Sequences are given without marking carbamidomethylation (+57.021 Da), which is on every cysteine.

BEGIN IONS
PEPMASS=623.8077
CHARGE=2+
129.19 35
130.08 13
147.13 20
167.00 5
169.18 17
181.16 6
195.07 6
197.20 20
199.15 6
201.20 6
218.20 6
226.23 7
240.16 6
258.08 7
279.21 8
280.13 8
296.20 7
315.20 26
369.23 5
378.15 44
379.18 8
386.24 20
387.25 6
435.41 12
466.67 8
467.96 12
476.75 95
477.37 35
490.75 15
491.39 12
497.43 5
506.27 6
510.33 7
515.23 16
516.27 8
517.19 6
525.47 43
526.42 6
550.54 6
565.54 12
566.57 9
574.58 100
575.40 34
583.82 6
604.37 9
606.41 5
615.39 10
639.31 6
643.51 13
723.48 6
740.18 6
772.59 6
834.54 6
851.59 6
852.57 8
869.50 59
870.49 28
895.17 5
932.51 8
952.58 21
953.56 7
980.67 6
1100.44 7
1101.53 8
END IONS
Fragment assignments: 476.75 is y9-H3PO4²⁺, 869.50 is y8, 378.15 is b3, 525.47 is y10-H3PO4²⁺, 129.19 is y1-H2O, 870.49 is y8 isotope, 315.20 is y3, 952.58 is y9-H3PO4, 386.24 is y4, 197.20 is b2, 147.13 is y1, 169.18 is a2, 515.23 is y5, 643.51 is y6, 435.41 is y8²⁺, 604.37 is b5, 280.13 is b3-H3PO4, 932.51 is b8, 379.18 is b3 isotope, 953.56 is y9-H3PO4 isotope, 1100.44 is b10, 201.20 is y2-NH3, 851.59 is y8-H2O, 218.20 is y2, 506.27 is b5-H3PO4, 387.25 is y4 isotope, 834.54 is b8-H3PO4, 497.43 is y5-H2O, 369.23 is y4-NH3
Proposed peptide: VPT(+79.97)PEKEAPAK, probability 0.99
Mods: phosphorylation on T3
Elemental formula: C52H88N13O20P
Intensity explained: 58%
Observed mass: 1245.601 Da

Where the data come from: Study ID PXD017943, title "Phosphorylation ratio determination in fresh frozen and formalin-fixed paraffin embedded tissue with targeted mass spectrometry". Biological source: Homo sapiens. Sample conditions: material: fresh frozen brain tissue; clinical group: normal brain. The instrument used was Orbitrap Fusion Lumos. The fragment scans are low resolution (about ±0.5 m/z).